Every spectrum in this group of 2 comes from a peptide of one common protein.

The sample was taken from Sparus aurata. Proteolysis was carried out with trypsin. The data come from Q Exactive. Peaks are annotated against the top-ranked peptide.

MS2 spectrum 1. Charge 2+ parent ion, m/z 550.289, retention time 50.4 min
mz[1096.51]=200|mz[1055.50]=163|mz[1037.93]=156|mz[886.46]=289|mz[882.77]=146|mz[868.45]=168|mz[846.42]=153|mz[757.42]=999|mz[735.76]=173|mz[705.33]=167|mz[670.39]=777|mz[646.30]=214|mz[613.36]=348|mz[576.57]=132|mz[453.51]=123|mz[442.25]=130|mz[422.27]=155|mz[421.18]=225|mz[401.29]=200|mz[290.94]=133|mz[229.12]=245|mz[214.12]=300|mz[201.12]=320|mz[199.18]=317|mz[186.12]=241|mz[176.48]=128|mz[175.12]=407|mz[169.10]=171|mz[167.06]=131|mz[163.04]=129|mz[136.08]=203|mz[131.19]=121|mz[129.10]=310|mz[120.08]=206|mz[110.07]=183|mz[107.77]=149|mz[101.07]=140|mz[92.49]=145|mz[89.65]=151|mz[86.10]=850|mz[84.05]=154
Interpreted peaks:
Imm-E-H2O: 84.05
Imm-L/I: 86.10
y1: 175.12
a3: 186.12
internal VE-CO: 201.12
b3: 214.12
internal VE: 229.12
y3: 401.29
y5: 613.36
y6: 670.39
y7: 757.42
y8-H2O: 868.45
y8: 886.46
Peptide: GGVESGPDLIR
How sure: 99%
Close rivals: none in contention

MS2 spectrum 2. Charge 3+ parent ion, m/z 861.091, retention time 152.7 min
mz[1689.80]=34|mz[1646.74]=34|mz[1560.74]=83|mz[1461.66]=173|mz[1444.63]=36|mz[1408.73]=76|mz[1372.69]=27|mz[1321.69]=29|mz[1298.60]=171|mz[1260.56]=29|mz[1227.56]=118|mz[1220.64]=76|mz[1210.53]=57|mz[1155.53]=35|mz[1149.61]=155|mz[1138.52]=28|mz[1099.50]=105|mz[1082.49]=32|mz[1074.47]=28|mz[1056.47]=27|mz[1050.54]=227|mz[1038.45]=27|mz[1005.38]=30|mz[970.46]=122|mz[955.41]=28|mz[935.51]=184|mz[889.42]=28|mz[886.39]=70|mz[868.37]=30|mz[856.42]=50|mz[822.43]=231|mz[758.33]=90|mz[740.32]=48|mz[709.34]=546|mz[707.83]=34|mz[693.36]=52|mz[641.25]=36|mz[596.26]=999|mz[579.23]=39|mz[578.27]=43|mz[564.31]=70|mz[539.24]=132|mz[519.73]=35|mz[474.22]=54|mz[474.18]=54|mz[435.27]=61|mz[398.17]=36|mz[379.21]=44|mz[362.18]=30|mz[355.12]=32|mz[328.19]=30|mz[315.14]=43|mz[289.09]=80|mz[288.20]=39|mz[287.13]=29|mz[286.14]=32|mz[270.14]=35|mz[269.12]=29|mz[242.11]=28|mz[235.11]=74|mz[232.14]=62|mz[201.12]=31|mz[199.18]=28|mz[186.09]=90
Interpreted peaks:
b2: 186.09
internal TV: 201.12
y2: 232.14
b3-H2O: 269.12
internal AVD: 286.14
b3: 287.13
internal VDL: 328.19
y3-NH3: 362.18
y3: 379.21
b4-H2O: 398.17
internal TEQD: 474.18
y4: 539.24
y5-NH3: 579.23
y5: 596.26
b6-H2O: 641.25
y6: 709.34
b7-H2O: 740.32
b7: 758.33
y7: 822.43
b8-H2O: 868.37
b8: 886.39
y8: 935.51
b9-H2O: 955.41
y9: 1050.54
b10-H2O: 1056.47
b10: 1074.47
y10: 1149.61
b11-H2O: 1155.53
y11: 1220.64
b12: 1260.56
y12: 1321.69
y13: 1408.73
b16: 1646.74
Peptide: GQTEQDVQSTVSTAVDLLLGC[Carbamidomethyl]FGR
How sure: 99%
Close rivals: none in contention

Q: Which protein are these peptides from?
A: Arginase (ARG1, A0A671WQ21).

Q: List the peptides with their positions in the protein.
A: GGVESGPDLIR (43-53), GQTEQDVQSTVSTAVDLLLGCFGR (304-327).

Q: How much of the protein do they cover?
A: They cover 10% of the protein, 35 of its 348 residues.